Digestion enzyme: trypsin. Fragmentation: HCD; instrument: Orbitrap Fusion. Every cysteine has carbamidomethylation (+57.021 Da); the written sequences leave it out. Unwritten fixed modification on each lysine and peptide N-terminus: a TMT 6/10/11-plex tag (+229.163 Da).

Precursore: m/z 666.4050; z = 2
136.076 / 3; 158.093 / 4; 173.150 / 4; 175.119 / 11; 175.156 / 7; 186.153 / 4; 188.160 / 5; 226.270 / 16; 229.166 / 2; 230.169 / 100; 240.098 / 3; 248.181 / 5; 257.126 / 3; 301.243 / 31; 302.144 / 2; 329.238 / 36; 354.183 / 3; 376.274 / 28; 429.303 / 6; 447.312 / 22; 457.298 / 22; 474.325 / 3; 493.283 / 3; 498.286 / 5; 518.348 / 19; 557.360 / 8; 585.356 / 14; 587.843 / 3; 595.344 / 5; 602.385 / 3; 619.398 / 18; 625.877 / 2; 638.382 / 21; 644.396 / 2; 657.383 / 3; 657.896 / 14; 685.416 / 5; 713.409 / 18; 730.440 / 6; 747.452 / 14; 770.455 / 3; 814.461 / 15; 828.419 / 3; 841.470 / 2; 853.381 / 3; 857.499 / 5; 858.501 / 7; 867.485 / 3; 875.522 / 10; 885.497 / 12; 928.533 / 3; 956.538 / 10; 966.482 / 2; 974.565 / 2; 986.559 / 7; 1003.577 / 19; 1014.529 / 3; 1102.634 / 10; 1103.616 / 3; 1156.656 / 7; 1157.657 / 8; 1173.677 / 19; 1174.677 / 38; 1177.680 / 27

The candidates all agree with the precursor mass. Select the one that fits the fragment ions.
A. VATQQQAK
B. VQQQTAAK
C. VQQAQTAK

Choice B (VQQQTAAK). b and y ions matched: 6 for A, 14 for B and 10 for C.

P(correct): 99%
What each peak is:
ion	m/z
y1	376.274
y2	447.312
y3	518.348
y4	619.398
y5	747.452
y6	875.522
y7	1003.577
b1	329.238
b2	457.298
b3	585.356
b4	713.409
b5	814.461
b6	885.497
b7	956.538
y5-NH3	730.440
y6-H2O	857.499
y7-NH3	986.559
y7-H2O²⁺	493.283
b6-H2O	867.485
a1	301.243
a2	429.303
a3	557.360
a4	685.416
prec-NH3²⁺	657.896
QQ internal	257.126
whole tag	230.169